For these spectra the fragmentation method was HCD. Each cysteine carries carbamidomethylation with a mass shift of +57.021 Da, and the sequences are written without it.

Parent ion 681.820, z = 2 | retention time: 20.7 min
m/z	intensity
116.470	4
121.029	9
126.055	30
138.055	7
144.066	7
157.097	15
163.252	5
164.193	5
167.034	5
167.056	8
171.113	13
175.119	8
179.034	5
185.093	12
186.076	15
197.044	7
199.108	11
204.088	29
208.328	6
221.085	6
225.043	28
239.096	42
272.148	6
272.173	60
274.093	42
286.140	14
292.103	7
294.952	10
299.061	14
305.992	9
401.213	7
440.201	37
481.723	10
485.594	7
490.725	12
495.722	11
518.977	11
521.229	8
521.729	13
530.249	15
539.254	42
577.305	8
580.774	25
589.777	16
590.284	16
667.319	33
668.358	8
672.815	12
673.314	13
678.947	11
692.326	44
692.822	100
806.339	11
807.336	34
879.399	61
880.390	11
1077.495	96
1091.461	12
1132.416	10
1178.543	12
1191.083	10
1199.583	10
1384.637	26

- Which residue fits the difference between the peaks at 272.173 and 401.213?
  Peak-to-peak difference 129.040; matches glutamate (E), residue mass 129.043.

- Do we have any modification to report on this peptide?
  No.

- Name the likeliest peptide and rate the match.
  {"SPTPTPDHEEPR": "almost certain, 99%"}

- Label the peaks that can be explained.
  {"175.119": "y1+", "272.173": "y2+", "401.213": "y3+", "530.249": "y4+", "667.319": "y5+", "879.399": "y7+", "440.201": "y7++", "490.725": "y8++", "1077.495": "y9+", "539.254": "y9++", "1178.543": "y10+", "589.777": "y10++", "185.093": "b2+", "286.140": "b3+", "481.723": "b9++", "1091.461": "b10+", "580.774": "y10-H2O++", "157.097": "a2+", "672.815": "p-H2O++", "673.314": "p-NH3++", "171.113": "PT-CO internal", "199.108": "PT internal", "590.284": "y10++ 13C"}

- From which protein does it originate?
  PILR alpha-associated neural protein (PIANP, Q8IYJ0), residues 245 to 256.

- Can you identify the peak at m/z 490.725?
  The identity of the m/z 490.725 peak is y8++: the last 8 residues (TPDHEEPR), charge 2+.

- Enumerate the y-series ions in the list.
  y1, y2, y3, y4, y5, y7, y8, y9 and y10.

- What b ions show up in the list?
  b2, b3, b9 and b10.